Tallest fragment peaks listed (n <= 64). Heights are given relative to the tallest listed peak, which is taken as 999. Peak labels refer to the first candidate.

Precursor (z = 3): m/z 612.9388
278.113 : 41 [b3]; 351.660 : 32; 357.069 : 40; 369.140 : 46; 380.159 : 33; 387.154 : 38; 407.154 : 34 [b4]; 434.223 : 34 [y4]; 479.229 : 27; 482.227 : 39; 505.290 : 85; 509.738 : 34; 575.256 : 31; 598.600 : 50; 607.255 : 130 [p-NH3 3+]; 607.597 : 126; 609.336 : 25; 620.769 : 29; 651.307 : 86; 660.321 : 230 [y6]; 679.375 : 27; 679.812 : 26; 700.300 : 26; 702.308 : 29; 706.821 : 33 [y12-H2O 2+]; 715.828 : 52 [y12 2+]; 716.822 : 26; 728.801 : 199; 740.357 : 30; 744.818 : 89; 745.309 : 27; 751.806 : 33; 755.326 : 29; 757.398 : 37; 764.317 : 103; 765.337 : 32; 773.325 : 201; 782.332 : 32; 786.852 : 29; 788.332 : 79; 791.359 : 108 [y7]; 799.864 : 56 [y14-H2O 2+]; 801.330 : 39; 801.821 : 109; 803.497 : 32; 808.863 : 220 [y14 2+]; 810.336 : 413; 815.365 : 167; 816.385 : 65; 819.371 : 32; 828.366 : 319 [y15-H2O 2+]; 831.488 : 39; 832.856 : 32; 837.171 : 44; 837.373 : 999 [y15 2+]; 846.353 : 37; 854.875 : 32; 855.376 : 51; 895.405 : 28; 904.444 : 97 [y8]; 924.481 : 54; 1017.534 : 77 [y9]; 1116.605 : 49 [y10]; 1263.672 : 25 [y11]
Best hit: YGGEEFVIIMPETDAK plus a calcium ion in place of two protons (+37.947 Da), site not determined
Probability: 90%

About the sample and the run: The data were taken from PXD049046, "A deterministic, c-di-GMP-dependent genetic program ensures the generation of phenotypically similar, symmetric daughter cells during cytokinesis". Taxonomy: Myxococcus xanthus. Sample details: material: cells; treatment: biotin 100 µM and cephalexin 35 µg/ml; time: 4 h; medium: 1% CTT liquid medium; extract: streptavidin enrichment of biotinylated proteins, on-bead tryptic digest. Digestion: trypsin. MS/MS on Orbitrap Exploris 480, fragmentation by HCD.